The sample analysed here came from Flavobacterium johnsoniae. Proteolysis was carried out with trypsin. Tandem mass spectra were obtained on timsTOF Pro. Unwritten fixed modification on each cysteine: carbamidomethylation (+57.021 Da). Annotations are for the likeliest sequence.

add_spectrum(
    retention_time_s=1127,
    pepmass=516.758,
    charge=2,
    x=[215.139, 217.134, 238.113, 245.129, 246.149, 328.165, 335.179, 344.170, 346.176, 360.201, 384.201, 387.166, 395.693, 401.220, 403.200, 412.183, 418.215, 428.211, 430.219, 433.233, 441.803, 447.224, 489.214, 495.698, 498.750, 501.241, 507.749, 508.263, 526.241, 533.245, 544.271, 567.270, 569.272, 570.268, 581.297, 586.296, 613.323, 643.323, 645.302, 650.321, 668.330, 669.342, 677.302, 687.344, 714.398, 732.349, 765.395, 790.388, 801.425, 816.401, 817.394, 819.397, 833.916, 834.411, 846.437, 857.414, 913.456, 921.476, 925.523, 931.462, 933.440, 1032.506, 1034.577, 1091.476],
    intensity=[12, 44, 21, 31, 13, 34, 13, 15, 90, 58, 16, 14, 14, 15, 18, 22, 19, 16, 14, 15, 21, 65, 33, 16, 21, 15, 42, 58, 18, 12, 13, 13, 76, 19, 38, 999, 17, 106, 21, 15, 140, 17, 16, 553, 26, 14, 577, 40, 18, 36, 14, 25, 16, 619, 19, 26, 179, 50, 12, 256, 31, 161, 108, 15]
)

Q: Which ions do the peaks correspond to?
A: y3 at 360.201, y4++ at 245.129, y5 at 586.296, y6 at 687.344, y6++ at 344.170, y7 at 834.411, y8 at 931.462, b3 at 346.176, b4 at 447.224, b5 at 544.271, y5-NH3 at 569.272, y6-H2O at 669.342, y7-H2O at 816.401, y7-NH3 at 817.394, y8-H2O at 913.456, b3-H2O at 328.165, precursor-H2O++ at 507.749, precursor at 1032.506, int(PENA) at 412.183

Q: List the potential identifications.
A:
1. TPFTPENAR - secure